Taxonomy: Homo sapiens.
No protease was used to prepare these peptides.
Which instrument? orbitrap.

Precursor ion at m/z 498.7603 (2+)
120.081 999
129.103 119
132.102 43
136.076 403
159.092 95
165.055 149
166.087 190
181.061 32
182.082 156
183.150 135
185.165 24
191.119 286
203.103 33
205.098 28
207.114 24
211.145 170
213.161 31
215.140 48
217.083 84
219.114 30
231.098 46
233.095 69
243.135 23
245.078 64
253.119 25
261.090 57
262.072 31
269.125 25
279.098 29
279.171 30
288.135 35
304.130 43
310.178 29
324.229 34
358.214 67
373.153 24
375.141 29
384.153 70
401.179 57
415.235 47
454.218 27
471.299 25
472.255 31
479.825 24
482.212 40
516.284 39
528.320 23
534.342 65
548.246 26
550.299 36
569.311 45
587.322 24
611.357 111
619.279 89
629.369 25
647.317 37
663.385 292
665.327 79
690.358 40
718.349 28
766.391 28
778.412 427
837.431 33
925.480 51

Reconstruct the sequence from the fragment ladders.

Precursor m/z = 498.7603, charge = 2+, neutral mass = 995.506 Da.

Reading from the C-terminal end, the y series starts at water plus a proton (19.018):
y1 132.102: +113.084 = L/I
y2 279.171: +147.069 = F
y4 534.342: +255.171 = perhaps R + V (order unknown)
y5 663.385: +129.043 = E
y6 778.412: +115.027 = D
y7 925.480: +147.068 = F
Last y -> MH+ (whole peptide): 71.03 = A

b series from the N-terminal end, starting value H+ (1.007):
b2 219.114: +218.107 = perhaps A + F (order unknown)
b ion 619.279: +400.165 = an unresolved gap
b ion 718.349: +99.070 = V
From the last b ion up to MH+ less water: 260.15 = perhaps F + L/I (order unknown)

From b 619.279, y 534.342 and the neutral mass: 156.10 = R

The match is AFDERVFL (calculated mass 995.508 Da). The mass differences alone cannot distinguish L from I.

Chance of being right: 0.99
Identified fragments:
y1	132.102
y2	279.171
y4	534.342
y5	663.385
y6	778.412
y7	925.480
b2	219.114
b5	619.279
b6	718.349
a2	191.119
a6	690.358
DE-CO internal	217.083
DE internal	245.078
DER internal	401.179
FDER internal	548.246
Imm-F	120.081
Another precursor seems to contribute: IPIFGTANY [z=2] - y1 182.082, b2 211.145, b3 324.229, b4 471.299, b5 528.320, b6 629.369